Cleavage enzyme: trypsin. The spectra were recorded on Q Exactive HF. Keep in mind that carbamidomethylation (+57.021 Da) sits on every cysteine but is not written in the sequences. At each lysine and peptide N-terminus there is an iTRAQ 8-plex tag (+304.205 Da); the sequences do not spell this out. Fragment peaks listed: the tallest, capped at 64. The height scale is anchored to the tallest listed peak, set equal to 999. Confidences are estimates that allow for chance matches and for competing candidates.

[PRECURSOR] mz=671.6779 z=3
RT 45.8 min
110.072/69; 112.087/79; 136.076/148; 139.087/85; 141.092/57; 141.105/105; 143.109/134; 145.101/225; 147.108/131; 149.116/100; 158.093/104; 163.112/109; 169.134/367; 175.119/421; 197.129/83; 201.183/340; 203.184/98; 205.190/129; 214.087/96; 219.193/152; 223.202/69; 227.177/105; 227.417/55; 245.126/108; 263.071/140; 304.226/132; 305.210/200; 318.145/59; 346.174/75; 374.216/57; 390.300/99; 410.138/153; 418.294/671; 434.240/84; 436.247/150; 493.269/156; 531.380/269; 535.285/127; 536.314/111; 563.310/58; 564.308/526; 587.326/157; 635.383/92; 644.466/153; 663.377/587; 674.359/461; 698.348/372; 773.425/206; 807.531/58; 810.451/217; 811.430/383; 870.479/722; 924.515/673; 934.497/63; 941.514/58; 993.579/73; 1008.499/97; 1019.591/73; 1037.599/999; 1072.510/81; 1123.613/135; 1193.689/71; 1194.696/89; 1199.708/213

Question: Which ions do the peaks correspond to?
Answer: 175.12 (y1); 374.22 (y4); 587.33 (y7); 674.36 (y8); 773.43 (y9); 870.48 (y10); 941.51 (y11); 436.25 (b1); 493.27 (b2); 564.31 (b3); 663.38 (b4); 810.45 (b5); 1072.51 (b7); 158.09 (y1-NH3); 536.31 (a3); 635.38 (a4); 410.14 (internal-FM[Oxidation]D); 112.09 (imm(R-NH3)); 305.21 (whole tag)

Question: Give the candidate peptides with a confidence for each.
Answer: MGAVFM[Oxidation]DAPVSGGVGAAR, probability 99%

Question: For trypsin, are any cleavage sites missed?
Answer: None.

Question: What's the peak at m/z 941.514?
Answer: m/z 941.514 is y11: the last 11 residues (APVSGGVGAAR), charge 1+.